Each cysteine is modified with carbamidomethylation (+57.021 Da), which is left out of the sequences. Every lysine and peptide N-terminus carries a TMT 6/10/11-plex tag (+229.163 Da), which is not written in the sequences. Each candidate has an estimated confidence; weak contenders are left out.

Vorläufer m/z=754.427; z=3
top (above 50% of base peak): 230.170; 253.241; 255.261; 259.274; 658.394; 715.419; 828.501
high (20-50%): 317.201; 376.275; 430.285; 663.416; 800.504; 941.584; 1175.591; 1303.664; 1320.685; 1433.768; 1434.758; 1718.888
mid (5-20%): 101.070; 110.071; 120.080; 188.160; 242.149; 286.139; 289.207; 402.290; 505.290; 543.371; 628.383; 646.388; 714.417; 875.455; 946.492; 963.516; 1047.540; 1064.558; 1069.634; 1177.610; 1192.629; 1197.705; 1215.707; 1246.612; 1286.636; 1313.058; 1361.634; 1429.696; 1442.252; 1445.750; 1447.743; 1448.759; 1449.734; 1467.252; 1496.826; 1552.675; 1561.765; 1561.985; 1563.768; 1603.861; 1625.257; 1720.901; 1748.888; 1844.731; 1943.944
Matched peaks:
101.070	Q immonium
230.170	tag ion
242.149	internal LQ
286.139	internal IDG
289.207	a_1
317.201	b_1
376.275	y_1
402.290	a_2
430.285	b_2
543.371	b_3
646.388	y_3-NH3
658.394	b_4
663.416	y_3
715.419	b_5
800.504	a_6
828.501	b_6
875.455	y_5-NH3
941.584	b_7
946.492	y_6-NH3
963.516	y_6
1047.540	y_7-NH3
1064.558	y_7
1069.634	b_8
1175.591	y_8-NH3
1192.629	y_8
1197.705	b_9
1303.664	y_9-NH3
1320.685	y_9
1433.768	y_10
1603.861	y_12
1718.888	y_13
Match: SLIDGILQQTANDMRK
Estimated confidence: 99%
Modified residues: only the fixed ones
Formula: C91[13C]8H171N25[15N]2O30S
Calculated mass: 2260.2615 Da
Share of listed intensity explained: 62%
Bonds covered: 12 of 15
Order taken from the database: A11-D13, M14-R15

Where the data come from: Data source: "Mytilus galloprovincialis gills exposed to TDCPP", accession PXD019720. organism=Mytilus galloprovincialis. Sample details: run type: fraction series; material: gills; mixed conditions: control, solvent control (acetone) and TDCPP 10 µg/L at 7 and 28 days; extract: high pH reversed-phase peptide fraction; fraction: fraction 7. Enzymatic digestion was performed using trypsin. Instrument of acquisition: LTQ Orbitrap Elite.